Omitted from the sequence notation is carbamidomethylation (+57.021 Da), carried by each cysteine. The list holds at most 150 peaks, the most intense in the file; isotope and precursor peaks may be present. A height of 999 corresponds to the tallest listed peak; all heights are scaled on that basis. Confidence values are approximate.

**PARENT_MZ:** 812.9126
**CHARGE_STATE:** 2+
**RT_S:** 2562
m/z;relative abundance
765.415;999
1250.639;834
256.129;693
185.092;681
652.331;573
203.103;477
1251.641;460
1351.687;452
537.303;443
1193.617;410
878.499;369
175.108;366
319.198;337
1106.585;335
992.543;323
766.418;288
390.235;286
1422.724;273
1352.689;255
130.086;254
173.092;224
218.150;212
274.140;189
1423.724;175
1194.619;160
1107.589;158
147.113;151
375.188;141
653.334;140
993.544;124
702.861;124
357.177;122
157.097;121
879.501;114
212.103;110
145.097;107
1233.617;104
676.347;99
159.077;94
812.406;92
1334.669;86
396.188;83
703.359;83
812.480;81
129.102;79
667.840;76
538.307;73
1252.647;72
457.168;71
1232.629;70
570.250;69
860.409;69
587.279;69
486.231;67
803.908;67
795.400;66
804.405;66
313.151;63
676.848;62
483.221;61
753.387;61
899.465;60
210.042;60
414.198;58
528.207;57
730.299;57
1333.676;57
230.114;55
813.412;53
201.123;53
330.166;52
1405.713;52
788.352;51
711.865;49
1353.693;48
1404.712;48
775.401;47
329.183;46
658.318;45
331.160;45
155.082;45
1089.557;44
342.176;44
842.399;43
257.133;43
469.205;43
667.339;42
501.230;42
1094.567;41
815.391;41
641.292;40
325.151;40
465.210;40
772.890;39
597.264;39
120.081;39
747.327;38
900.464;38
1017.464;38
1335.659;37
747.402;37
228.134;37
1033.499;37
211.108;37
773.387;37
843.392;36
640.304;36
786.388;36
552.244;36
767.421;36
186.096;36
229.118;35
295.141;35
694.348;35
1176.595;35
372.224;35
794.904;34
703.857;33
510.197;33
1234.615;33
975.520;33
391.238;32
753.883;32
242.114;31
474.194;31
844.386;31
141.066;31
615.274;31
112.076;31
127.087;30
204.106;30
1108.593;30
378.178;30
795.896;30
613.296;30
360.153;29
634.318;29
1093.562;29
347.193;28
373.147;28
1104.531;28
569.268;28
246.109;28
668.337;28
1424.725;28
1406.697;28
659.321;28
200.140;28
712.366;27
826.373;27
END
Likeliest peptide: TTATGSNNIIDFATAK
Certainty: 99%
Competing matches: none found
Molecular formula: C69H113N19O26
Calculated mass: 1623.8104 Da
Precursor mass error: +0.1 ppm
Explained intensity: 85%
Protein's organism: Synechocystis sp.
Observed mass: 1623.811 Da
Order not fixed by the main ion series: none
Annotated peaks: y1 = 147.11, y2 = 218.15, y3 = 319.20, y4 = 390.24, y5 = 537.30, y6 = 652.33, y7 = 765.42, y8 = 878.50, y9 = 992.54, y10 = 1106.59, y11 = 1193.62, y12 = 1250.64, y13 = 1351.69, y13(2+) = 676.35, y14 = 1422.72, y14(2+) = 711.87, b2 = 203.10, b3 = 274.14, b4 = 375.19, b8 = 747.33, b9 = 860.41, y1-H2O = 129.10, y1-NH3 = 130.09, y2-H2O = 200.14, y2-NH3 = 201.12, y4-H2O = 372.22, y6-H2O = 634.32, y7-H2O = 747.40, y9-NH3 = 975.52, y10-NH3 = 1089.56, y11-NH3 = 1176.60, y12-H2O = 1232.63, y12-NH3 = 1233.62, y13-H2O = 1333.68, y13-NH3 = 1334.67, y13-H2O(2+) = 667.34, y13-NH3(2+) = 667.84, y14-H2O = 1404.71, y14-H2O(2+) = 702.86, y15-H2O(2+) = 753.39, b2-H2O = 185.09, b3-H2O = 256.13, b4-H2O = 357.18, b5-H2O = 414.20, b6-H2O = 501.23, b7-H2O = 615.27, b8-NH3 = 730.30, b9-H2O = 842.40, b9-NH3 = 843.39, a2 = 175.11, a4 = 347.19, p-H2O(2+) = 803.91, TG-H2O internal = 141.07, TA-CO internal = 145.10, TA-H2O internal = 155.08, TG internal = 159.08, TA internal = 173.09, ATG-H2O internal = 212.10, NI internal = 228.13, ID internal = 229.12, ATG internal = 230.11, TGS internal = 246.11, TATG internal = 331.16, NNI internal = 342.18, TGSN internal = 360.15, GSNN internal = 373.15, immonium F = 120.08, b2-H2O M+1 = 186.10, b2 M+1 = 204.11, b3-H2O M+1 = 257.13, y4 M+1 = 391.24, y5 M+1 = 538.31, y6 M+1 = 653.33, y13-NH3(2+) M+1 = 668.34, y13(2+) M+1 = 676.85, y14-H2O(2+) M+1 = 703.36, y14-H2O(2+) M+2 = 703.86, y14(2+) M+1 = 712.37, y15-H2O(2+) M+1 = 753.88, y7 M+1 = 766.42, y7 M+2 = 767.42, p-H2O(2+) M+1 = 804.41, y8 M+1 = 879.50, y9 M+1 = 993.54, y10 M+1 = 1107.59, y10 M+2 = 1108.59, y11 M+1 = 1194.62, y12-NH3 M+1 = 1234.62, y12 M+1 = 1251.64, y12 M+2 = 1252.65, y13 M+1 = 1352.69, y13 M+2 = 1353.69, y14-H2O M+1 = 1405.71, y14 M+1 = 1423.72, y14 M+2 = 1424.73

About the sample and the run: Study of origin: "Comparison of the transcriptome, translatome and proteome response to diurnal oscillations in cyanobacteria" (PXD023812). The specimen is from Synechocystis sp. PCC 6803 substr. GT-I. Sample conditions: strain: PCC 6803 substrain GT-I; material: cells; medium: BG-11; setting: turbidostat photobioreactor, artificial day-night light regime, 7% CO2. Protease: trypsin. Instrument = Q Exactive HF; fragmentation = HCD.